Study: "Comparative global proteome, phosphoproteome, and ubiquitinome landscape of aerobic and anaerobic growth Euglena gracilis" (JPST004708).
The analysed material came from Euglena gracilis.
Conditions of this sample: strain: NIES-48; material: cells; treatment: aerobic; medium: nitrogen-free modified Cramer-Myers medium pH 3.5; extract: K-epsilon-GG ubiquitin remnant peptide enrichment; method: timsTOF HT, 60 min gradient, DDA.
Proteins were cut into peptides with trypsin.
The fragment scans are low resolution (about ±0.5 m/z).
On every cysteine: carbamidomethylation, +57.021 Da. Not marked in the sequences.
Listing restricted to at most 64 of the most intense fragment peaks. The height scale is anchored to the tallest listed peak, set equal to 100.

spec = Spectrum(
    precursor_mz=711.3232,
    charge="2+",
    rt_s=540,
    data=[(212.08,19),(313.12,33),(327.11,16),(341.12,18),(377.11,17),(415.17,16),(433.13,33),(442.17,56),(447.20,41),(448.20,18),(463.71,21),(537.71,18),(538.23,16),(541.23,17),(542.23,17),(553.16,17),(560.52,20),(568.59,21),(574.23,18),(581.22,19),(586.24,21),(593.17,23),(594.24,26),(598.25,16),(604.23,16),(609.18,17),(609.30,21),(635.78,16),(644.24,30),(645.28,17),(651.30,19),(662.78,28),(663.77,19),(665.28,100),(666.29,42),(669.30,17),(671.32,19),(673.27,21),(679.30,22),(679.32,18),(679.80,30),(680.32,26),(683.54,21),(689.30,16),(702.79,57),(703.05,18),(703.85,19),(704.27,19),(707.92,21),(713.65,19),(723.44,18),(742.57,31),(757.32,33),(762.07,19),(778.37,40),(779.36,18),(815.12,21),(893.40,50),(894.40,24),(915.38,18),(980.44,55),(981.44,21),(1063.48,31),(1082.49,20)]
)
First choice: PNETSDIAM[+15.9949]ANSR
Confidence: 0.99
PTMs: oxidation on M9
Elemental formula: C55H92N18O24S
Cleavage: one end was not made by the enzyme
Identified fragments: b2 (212.08), a3 (313.12), b3 (341.12), b4 (442.17), y4 (447.20), y10²⁺ (541.23), y5 (594.24), b6 (644.24), b6 13C (645.28), y12²⁺ (662.78), y6 (665.28), y6 13C (666.29), b7 (757.32), y7 (778.37), y7 13C (779.36), y8 (893.40), y8 13C (894.40), y9 (980.44), y9 13C (981.44)